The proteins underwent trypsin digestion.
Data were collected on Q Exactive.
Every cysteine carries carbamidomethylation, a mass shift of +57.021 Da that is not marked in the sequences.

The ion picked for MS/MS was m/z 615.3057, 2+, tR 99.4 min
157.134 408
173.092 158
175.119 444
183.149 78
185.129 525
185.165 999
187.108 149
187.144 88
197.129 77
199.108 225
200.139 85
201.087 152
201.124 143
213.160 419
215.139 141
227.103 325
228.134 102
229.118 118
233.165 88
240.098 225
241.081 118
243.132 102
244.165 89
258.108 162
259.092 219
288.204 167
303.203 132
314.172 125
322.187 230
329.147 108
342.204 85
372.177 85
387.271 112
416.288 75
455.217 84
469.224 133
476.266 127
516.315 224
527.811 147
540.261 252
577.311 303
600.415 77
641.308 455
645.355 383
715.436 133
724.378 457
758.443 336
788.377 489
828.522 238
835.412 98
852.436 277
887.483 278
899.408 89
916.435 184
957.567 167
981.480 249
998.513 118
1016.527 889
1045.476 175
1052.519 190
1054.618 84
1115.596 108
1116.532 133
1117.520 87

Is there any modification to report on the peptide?
Yes, the peptide bears oxidation on M8.

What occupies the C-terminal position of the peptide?
R = arginine.

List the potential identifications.
IAEQFTAM(ox)FR
Certainty: near certain

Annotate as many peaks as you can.
y1: 175.119
y2: 322.187
y3: 469.224
y4: 540.261
y5: 641.308
y6: 788.377
y7: 916.435
y8: 1045.476
b2: 185.129
b3: 314.172
y4-CH4SO: 476.266
y5-CH4SO: 577.311
y6-CH4SO: 724.378
y7-CH4SO: 852.436
y7-NH3: 899.408
y8-CH4SO: 981.480
y9-CH4SO: 1052.519
a2: 157.134
internal AEQ: 329.147